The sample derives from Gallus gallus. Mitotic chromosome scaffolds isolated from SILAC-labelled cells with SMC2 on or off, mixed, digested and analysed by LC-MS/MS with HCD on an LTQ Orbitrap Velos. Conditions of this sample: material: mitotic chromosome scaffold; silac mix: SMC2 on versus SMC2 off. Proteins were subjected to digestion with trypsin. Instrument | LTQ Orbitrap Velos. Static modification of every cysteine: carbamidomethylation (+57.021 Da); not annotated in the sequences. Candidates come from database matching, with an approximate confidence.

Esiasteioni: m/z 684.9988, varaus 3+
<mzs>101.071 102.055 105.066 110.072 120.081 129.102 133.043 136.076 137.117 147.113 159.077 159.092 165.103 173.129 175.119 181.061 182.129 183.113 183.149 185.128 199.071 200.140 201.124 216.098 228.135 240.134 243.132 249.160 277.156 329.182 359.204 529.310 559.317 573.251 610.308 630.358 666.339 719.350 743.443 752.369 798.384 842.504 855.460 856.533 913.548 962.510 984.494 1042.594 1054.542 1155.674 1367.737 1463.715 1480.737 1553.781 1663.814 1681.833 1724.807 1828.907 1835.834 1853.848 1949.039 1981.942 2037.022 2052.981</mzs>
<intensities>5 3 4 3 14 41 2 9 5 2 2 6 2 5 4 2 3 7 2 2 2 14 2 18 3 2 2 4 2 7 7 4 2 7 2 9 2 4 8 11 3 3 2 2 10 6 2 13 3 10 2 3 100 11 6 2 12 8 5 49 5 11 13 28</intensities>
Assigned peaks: 102.06 [imm. E]; 120.08 [imm. F]; 133.04 [imm. C(cam)]; 175.12 [y1]; 182.13 [b2-18]; 183.11 [b2-17]; 200.14 [b2]; 329.18 [b3]; 573.25 [b5]; 666.34 [y5]; 798.38 [y13(2+)]; 1463.72 [y12-17]; 1480.74 [y12]; 1724.81 [y14]; 1835.83 [y15-18]; 1853.85 [y15]; 1981.94 [y16]; 2052.98 [p]
Rank 1: AKEEDPGLRDFEACFIR (90%)
Mods: only the fixed ones; Chemical formula: C89H137N25O29S; Monoisotopic mass: 2051.9735 Da; Share of listed intensity explained: 51%; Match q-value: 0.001; Protein match: RNA 3'-terminal phosphate cyclase-like protein (RCL1, A0A8V0YA32); Position in protein: 38-54; Neutral mass: 2051.975 Da; Order not fixed by the main ion series: P6-E12, A13-I16